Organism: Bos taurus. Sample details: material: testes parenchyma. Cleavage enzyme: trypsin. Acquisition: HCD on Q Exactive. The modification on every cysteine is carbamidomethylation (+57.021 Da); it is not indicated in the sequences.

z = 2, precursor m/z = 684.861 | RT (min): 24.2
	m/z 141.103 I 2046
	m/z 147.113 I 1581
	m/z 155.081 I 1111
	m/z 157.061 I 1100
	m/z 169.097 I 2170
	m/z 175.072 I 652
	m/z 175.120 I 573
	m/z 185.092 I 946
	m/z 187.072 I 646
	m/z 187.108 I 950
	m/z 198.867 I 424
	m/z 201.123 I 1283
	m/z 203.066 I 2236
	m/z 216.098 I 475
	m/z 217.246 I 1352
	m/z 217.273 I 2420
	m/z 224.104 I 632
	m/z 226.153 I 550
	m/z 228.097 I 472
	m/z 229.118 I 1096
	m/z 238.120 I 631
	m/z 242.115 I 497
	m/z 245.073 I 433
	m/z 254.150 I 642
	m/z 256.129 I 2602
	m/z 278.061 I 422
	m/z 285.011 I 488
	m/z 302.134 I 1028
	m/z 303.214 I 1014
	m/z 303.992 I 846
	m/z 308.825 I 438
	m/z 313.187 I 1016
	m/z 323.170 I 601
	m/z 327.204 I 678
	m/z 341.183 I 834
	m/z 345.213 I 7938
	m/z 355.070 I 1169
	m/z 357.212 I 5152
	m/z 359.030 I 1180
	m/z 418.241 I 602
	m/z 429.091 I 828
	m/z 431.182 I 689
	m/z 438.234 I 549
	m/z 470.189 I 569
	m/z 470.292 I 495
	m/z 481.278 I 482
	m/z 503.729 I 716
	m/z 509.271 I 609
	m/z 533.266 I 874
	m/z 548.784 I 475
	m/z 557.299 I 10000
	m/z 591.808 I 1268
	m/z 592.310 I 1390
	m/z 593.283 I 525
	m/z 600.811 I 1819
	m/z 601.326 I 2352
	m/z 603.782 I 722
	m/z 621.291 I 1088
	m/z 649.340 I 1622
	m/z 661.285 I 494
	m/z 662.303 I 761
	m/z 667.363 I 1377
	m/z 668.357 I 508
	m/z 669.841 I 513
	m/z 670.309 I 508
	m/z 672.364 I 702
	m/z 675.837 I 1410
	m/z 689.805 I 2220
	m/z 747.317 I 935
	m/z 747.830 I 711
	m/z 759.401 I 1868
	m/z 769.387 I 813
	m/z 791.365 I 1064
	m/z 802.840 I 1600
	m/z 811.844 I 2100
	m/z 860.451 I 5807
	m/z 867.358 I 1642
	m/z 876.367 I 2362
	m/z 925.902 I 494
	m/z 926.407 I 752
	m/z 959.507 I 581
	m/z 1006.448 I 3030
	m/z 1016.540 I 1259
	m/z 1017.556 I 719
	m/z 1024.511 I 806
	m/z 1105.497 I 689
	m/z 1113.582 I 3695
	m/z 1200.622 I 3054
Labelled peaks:
y(1) +K	147.11
y(3) +PT	345.21
y(6) +GAQ	601.33
y(7) +A	672.36
y(8) +S	759.40
y(9) +T	860.45
y(10) +V	959.51
y(11) +G	1016.54
y(12) +P	1113.58
y(12)²⁺	557.30
y(13) +S	1200.62
y(13)²⁺	600.81
y(14)²⁺ +P	649.34
b(2) +AP	169.10
b(3) +S	256.13
b(6) +PGV	509.27
b(12)	1024.51
y(3)-H2O	327.20
y(12)-NH3²⁺	548.78
y(13)-H2O²⁺	591.81
b(3)-H2O	238.12
b(7)-H2O	592.31
a(2)	141.10
a(6)	481.28
int(PG)	155.08
int(PS)	185.09
int(VT)	201.12
int(SAG)	216.10
int(SPG-H2O)	224.10
int(SPG)	242.12
int(PGV)	254.15
int(SPGV)	341.18
int(PSPGV)	438.23
Matches:
1. APSPGVTSAGAQPTK (very high, 99%)
Modifications: none; Elemental formula: C58H97N17O21; Monoisotopic mass: 1367.7045 Da; Intensity explained: 52%; Cleavages seen: 11 of 14; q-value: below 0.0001; Protein's organism: Bos taurus; Precursor neutral mass: 1367.707 Da; Order taken from the database: G10-Q12, P13-T14